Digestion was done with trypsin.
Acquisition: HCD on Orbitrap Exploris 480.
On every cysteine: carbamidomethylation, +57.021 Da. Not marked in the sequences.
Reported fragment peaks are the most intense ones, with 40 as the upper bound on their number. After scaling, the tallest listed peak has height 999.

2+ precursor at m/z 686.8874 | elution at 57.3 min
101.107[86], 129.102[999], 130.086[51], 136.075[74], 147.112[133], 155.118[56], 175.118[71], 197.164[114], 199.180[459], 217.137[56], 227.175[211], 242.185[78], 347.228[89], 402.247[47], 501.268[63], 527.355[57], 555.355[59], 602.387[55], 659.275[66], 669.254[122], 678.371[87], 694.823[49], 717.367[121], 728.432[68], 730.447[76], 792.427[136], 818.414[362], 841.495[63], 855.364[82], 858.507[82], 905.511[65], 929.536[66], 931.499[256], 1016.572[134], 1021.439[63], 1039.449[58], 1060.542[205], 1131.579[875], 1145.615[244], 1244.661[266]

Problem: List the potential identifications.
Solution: KIAEITWEQVR
Assignment confidence: 0.90
Could also be: none close

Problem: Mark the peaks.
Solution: y9 (1131.579), y6 (818.414), y10 (1244.661), y7 (931.499), y8 (1060.542), y5 (717.367), precursor-NH3 2+ (678.371), a1 (101.107), b2 (242.185), y1 (175.118), b5 (555.355), a5 (527.355), y3 (402.247)
Likely co-fragmented peptide: LIESAQQAAITVK (2+), giving y1 (147.112), b2 (227.175), y3 (347.228), y6 (602.387), y7 (730.447), y8 (858.507), y9 (929.536), y10 (1016.572), y11 (1145.615)